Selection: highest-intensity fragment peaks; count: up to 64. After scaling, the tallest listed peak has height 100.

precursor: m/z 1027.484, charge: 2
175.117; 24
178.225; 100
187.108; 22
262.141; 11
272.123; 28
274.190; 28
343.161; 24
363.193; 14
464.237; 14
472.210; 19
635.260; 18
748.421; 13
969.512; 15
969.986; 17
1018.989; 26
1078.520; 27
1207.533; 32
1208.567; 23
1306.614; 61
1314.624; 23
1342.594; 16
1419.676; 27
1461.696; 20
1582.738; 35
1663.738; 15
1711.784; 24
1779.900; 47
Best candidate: DVGAEYIVESTGVFTTTDK and a sodium ion in place of a proton (+21.982 Da), position not fixed by the fragments
Probability: 0.90
Annotation:
262.141	y2
363.193	y3
464.237	y4
1207.533	y11
1306.614	y12
1419.676	y13
1582.738	y14
1711.784	y15
969.986	y18++
272.123	b3
343.161	b4
472.210	b5
635.260	b6
1342.594	b13
187.108	a2
1314.624	a13
1018.989	precursor-NH3++

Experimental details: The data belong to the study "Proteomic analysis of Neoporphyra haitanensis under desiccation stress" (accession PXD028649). Sample species: Pyropia haitanensis. The peptides come from proteins digested with trypsin. MS/MS on Orbitrap Fusion Lumos, fragmentation by HCD.